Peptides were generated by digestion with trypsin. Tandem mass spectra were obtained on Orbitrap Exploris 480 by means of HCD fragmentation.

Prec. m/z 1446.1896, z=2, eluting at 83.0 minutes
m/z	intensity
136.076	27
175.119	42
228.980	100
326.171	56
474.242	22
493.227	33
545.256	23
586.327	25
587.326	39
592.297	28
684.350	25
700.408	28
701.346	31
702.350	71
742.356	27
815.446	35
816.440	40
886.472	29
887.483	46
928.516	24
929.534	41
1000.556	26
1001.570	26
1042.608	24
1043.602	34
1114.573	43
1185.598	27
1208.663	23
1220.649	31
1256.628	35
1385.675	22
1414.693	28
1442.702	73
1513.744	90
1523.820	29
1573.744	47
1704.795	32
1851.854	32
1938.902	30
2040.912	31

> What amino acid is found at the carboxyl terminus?
Arginine, written R.

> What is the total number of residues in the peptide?
Its length is 26 residues.

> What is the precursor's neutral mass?
2890.365 Da, found by subtracting 1.00728 from the m/z and multiplying the difference by 2.

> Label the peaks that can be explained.
175.119 -> y_1 +R, 742.356 -> y_6, 1114.573 -> y_10, 1185.598 -> y_11 +A, 1256.628 -> y_12 +A, 1385.675 -> y_13 +E, 1442.702 -> y_14 +G, 1573.744 -> y_15 +M, 1704.795 -> y_16 +M, 1851.854 -> y_17 +F, 1938.902 -> y_18 +S, 493.227 -> b_4, 592.297 -> b_5 +V, 136.076 -> Y immonium

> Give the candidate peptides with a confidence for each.
YTLDVLFTSFMMGEAAATTVFTTMSR
Confidence in the match: 0.99

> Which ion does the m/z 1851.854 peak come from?
It is y_17 at m/z 1851.854: the last 17 residues (FMMGEAAATTVFTTMSR), charge 1+.

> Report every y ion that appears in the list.
y1, y6, y10, y11, y12, y13, y14, y15, y16, y17 and y18.